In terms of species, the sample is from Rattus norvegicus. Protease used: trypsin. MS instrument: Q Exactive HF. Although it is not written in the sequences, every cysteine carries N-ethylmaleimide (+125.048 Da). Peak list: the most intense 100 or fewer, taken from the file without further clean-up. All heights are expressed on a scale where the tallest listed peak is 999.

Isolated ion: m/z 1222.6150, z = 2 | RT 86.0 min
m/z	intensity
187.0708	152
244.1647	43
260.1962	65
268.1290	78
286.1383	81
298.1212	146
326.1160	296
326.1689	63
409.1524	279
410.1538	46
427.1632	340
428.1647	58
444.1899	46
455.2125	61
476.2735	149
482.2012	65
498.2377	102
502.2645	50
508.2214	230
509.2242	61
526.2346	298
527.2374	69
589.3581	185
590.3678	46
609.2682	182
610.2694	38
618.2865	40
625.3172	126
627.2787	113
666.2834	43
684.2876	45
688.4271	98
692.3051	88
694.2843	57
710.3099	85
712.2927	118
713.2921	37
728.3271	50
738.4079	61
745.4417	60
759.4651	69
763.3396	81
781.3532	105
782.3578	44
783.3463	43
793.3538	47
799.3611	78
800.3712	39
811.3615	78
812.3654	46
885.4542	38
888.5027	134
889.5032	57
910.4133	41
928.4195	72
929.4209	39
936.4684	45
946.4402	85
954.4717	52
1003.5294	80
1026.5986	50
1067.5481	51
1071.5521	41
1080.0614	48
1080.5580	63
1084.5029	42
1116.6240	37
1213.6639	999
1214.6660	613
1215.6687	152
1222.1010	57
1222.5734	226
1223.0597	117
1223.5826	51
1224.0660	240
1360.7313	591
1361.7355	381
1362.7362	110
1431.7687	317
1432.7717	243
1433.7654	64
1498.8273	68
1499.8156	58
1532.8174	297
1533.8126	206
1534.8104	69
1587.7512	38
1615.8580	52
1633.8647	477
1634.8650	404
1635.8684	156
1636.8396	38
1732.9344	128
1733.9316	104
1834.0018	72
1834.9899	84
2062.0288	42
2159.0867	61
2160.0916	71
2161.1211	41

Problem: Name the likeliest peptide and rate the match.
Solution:
  GEVPCTVTTAFPLDEAVLSELK (prob. 0.99)

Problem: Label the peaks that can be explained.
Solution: [(260.1962, "y2"), (476.2735, "y4"), (589.3581, "y5"), (688.4271, "y6"), (759.4651, "y7"), (888.5027, "y8"), (1003.5294, "y9"), (1116.6240, "y10"), (1213.6639, "y11"), (1360.7313, "y12"), (1431.7687, "y13"), (1532.8174, "y14"), (1633.8647, "y15"), (1732.9344, "y16"), (1834.0018, "y17"), (2062.0288, "y18"), (2159.0867, "y19"), (1080.0614, "y19++"), (187.0708, "b2"), (286.1383, "b3"), (712.2927, "b6"), (811.3615, "b7"), (1084.5029, "b10"), (1615.8580, "y15-H2O"), (1071.5521, "y19-NH3++"), (268.1290, "b3-H2O"), (694.2843, "b6-H2O"), (793.3538, "b7-H2O"), (298.1212, "int PC-CO"), (326.1160, "int PC"), (326.1689, "int EVP"), (409.1524, "int PCT-H2O"), (427.1632, "int PCT"), (455.2125, "int PLDE"), (526.2346, "int VPCT"), (625.3172, "int PLDEAV"), (627.2787, "int PCTVT"), (728.3271, "int PCTVTT"), (410.1538, "int PCT-H2O isotope"), (428.1647, "int PCT isotope"), (527.2374, "int VPCT isotope"), (713.2921, "b6 isotope"), (812.3654, "b7 isotope"), (889.5032, "y8 isotope"), (1080.5580, "y19++ isotope"), (1214.6660, "y11 isotope"), (1215.6687, "y11 2nd isotope"), (1361.7355, "y12 isotope"), (1362.7362, "y12 2nd isotope"), (1432.7717, "y13 isotope"), (1433.7654, "y13 2nd isotope"), (1533.8126, "y14 isotope"), (1534.8104, "y14 2nd isotope"), (1634.8650, "y15 isotope"), (1635.8684, "y15 2nd isotope"), (1733.9316, "y16 isotope"), (1834.9899, "y17 isotope"), (2160.0916, "y19 isotope")]

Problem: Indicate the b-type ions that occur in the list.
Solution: b2, b3, b6, b7 and b10.